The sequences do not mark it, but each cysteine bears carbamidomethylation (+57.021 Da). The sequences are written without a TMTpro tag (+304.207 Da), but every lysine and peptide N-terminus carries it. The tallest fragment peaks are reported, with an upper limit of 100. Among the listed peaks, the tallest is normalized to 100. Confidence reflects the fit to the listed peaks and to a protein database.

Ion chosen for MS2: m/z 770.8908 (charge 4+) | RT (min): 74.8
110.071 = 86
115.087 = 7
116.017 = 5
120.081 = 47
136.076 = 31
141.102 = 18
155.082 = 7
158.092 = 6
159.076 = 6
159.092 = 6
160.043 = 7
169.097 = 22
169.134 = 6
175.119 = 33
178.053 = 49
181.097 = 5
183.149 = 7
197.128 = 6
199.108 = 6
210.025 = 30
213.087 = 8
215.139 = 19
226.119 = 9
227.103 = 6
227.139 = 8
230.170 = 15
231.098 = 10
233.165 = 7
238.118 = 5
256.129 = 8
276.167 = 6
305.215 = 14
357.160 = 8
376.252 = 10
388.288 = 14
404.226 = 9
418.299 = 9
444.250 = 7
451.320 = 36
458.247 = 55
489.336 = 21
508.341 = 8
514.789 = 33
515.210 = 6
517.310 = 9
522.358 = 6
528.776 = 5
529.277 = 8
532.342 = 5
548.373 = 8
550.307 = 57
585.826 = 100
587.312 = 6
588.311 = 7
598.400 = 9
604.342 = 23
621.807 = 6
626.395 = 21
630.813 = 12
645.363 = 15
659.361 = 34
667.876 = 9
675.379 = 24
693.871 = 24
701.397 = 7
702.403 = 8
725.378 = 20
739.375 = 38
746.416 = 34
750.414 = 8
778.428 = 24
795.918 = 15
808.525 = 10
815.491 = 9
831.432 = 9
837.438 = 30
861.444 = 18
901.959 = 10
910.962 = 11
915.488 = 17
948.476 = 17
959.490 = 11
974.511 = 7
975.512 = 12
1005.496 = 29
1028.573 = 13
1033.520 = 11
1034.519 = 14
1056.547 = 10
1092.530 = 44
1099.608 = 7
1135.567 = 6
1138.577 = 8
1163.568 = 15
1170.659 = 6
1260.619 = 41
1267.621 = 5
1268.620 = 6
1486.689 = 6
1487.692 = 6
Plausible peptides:
* LSSGEHIAAFCLTEPASGSDAASIQTR (confidence 99%)
Modifications: only the fixed ones
Share of listed intensity explained: 64%
Bond coverage: 22 of 26
Source protein: Complex I assembly factor ACAD9, mitochondrial (Acad9, Q8JZN5)
Residues: 173-199
Protein's organism: Mus musculus
Neutral mass: 3079.534 Da
Residues the ladder does not order: S2-E5, T13-E14
Ion assignments: 175.119: y1, 276.167: y2, 404.226: y3, 517.310: y4, 604.342: y5, 675.379: y6, 746.416: y7, 861.444: y8, 948.476: y9, 1005.496: y10, 1092.530: y11, 1163.568: y12, 1260.619: y13, 630.813: y13^2+, 418.299: b1, 778.428: b5, 915.488: b6, 458.247: b6^2+, 1028.573: b7, 514.789: b7^2+, 1099.608: b8, 550.307: b8^2+, 585.826: b9^2+, 659.361: b10^2+, 739.375: b11^2+, 795.918: b12^2+, 910.962: b14^2+, 959.490: b15^2+, 158.092: y1-NH3, 587.312: y5-NH3, 621.807: y13-H2O^2+, 837.438: b13-H2O^2+, 901.959: b14-H2O^2+, 141.102: internal PA-CO, 159.076: internal AS, 169.097: internal PA, 197.128: internal LT-H2O, 199.108: internal EP-CO, 213.087: internal TE-H2O, 215.139: internal LT, 227.103: internal EP, 231.098: internal TE, 238.118: internal PAS-H2O, 256.129: internal PAS, 515.210: internal PASGSD, 110.071: H immonium, 120.081: F immonium, 305.215: cleaved tag

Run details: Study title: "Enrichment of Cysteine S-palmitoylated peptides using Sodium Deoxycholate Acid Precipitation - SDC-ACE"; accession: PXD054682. Species listed for the study: Acyrthosiphon pisum and Mus musculus. The proteins had been digested by trypsin. Acquired with HCD fragmentation.